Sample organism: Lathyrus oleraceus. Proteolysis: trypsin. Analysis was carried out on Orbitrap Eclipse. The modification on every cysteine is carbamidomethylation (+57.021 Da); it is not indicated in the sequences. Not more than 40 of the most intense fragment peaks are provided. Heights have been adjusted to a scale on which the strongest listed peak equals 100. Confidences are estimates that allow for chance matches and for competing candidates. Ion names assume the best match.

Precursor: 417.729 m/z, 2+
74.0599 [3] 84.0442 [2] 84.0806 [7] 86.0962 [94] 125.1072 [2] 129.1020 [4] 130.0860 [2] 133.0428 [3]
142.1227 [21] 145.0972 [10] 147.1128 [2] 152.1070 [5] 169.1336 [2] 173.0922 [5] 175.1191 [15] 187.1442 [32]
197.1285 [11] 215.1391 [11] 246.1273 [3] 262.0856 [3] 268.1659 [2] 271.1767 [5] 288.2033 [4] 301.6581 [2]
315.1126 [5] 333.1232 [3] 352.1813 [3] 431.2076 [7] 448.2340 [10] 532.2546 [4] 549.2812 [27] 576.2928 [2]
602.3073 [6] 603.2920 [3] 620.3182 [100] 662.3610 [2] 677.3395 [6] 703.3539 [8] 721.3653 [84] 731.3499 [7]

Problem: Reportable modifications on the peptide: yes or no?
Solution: No, nothing to report.

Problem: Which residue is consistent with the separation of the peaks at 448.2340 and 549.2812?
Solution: Gap: 101.0472 | Match: threonine (T) | Residue mass: 101.0477

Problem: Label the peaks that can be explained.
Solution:
- 175.12: y1
- 288.20: y2
- 448.23: y3
- 549.28: y4
- 620.32: y5
- 721.37: y6
- 215.14: b2
- 271.18: y2-NH3
- 431.21: y3-NH3
- 532.25: y4-NH3
- 602.31: y5-H2O
- 603.29: y5-NH3
- 301.66: y5-H2O++
- 703.35: y6-H2O
- 352.18: y6-H2O++
- 197.13: b2-H2O
- 268.17: b3-H2O
- 187.14: a2
- 145.10: int. TA-CO
- 173.09: int. TA
- 262.09: int. TC
- 315.11: int. ATC-H2O
- 333.12: int. ATC
- 74.06: immonium T
- 86.10: immonium L/I
- 133.04: immonium C(cam)

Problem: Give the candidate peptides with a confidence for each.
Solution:
- ITATCIR 99%